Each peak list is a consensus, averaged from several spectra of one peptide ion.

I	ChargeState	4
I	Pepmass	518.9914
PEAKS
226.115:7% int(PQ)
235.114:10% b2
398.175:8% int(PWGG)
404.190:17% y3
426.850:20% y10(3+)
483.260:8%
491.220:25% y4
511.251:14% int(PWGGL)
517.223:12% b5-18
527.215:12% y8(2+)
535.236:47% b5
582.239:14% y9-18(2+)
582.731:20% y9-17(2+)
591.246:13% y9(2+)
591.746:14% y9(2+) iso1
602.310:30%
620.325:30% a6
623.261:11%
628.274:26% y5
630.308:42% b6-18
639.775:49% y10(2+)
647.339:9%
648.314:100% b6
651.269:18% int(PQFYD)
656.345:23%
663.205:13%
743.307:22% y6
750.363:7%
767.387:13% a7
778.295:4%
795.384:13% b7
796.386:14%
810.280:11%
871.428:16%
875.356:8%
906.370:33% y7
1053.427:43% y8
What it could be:
1) HPWGGLFPQFYDHSC(cam)PK | secure
Chemical formula: C98H129N25O24S
Calculated mass: 2071.9363 Da
Cleavages seen: 11 of 16

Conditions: Sample species: Zea mays. Spectra were acquired by CID fragmentation.